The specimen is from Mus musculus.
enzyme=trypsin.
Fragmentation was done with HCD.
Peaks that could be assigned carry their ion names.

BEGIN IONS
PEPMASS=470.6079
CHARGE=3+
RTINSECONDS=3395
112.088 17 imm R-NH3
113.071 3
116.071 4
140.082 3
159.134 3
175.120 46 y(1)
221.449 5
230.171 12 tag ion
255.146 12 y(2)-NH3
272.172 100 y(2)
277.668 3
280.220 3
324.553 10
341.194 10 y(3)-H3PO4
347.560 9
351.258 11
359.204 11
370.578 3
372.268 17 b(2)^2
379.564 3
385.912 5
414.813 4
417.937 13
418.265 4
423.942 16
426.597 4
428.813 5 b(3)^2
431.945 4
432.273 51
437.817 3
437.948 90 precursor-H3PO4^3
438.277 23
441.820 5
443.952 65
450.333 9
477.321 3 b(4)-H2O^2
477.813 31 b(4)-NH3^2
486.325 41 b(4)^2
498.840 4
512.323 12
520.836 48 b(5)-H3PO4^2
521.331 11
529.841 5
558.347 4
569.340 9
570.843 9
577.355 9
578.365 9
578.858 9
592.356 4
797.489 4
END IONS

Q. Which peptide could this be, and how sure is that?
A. (+229.16)-K(+229.16)RLDS(+79.97)PR (prob. 0.99)